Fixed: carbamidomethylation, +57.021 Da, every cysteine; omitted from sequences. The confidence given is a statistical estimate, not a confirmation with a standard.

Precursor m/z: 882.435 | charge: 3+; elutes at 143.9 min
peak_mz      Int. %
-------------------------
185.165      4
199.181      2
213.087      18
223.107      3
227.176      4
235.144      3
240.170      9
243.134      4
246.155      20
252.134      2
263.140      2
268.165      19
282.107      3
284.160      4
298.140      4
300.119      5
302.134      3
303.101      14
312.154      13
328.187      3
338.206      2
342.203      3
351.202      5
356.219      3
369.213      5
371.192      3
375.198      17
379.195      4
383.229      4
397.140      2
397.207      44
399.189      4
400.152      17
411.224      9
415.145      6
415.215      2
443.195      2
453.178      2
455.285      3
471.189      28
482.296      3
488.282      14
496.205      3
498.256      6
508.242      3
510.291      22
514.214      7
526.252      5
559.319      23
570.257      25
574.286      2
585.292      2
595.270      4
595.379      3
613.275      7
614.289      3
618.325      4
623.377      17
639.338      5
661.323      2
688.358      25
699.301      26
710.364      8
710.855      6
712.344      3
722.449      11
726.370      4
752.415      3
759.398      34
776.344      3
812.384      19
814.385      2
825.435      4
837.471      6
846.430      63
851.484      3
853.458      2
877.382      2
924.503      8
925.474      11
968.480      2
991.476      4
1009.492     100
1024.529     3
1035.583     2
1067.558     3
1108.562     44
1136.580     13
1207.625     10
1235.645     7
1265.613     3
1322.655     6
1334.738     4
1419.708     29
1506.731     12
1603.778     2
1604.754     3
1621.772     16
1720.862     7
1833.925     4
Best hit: (+42.01)-MEPAVEILVDSPDVVYSAEAIEAR (prob. 0.99)
Elemental formula: C116H185N27O41S
Matched intensity: 79%
Protein match: Inositol-3-phosphate synthase 1 (Isyna1, A0A061IMX3)
Location: 1-24
Observed mass: 2644.283 Da
Fragment matches: 199.181 [internal IL-CO] | 213.087 [internal PD] | 227.176 [internal IL] | 235.144 [internal VY-CO] | 243.134 [internal EI] | 246.155 [y2] | 263.140 [internal VY] | 268.165 [internal PAV] | 282.107 [internal DSP-H2O] | 298.140 [internal EPA] | 300.119 [internal DSP] | 302.134 [internal VDS] | 303.101 [b2] | 312.154 [internal PDV] | 328.187 [internal LVD] | 338.206 [internal EIL-H2O] | 342.203 [internal VEI] | 356.219 [internal EIL] | 375.198 [y3] | 397.207 [internal EPAV] | 399.189 [internal VDSP] | 400.152 [b3] | 411.224 [internal PDVV] | 415.145 [internal DSPD] | 415.215 [internal LVDS] | 443.195 [a4] | 453.178 [b4-H2O] | 455.285 [internal VEIL] | 471.189 [b4] | 488.282 [y4] | 510.291 [internal PAVEI] | 559.319 [y5] | 570.257 [b5] | 574.286 [internal PDVVY] | 623.377 [internal PAVEIL] | 688.358 [y6] | 699.301 [b6] | 710.364 [y13²⁺] | 759.398 [y7] | 812.384 [b7] | 846.430 [y8] | 925.474 [b8] | 991.476 [y9-H2O] | 1009.492 [y9] | 1024.529 [b9] | 1108.562 [y10] | 1207.625 [y11] | 1322.655 [y12] | 1419.708 [y13] | 1506.731 [y14] | 1604.754 [y15-NH3] | 1621.772 [y15] | 1833.925 [y17]

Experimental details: The sample was sourced from Cricetulus griseus. Conditions of this sample: strain: CHO-K1 (monoclonal antibody producing); material: cells; medium: SFM-II; treatment: 37 °C (no shift). The digestion used trypsin. Acquisition: HCD on Orbitrap Eclipse.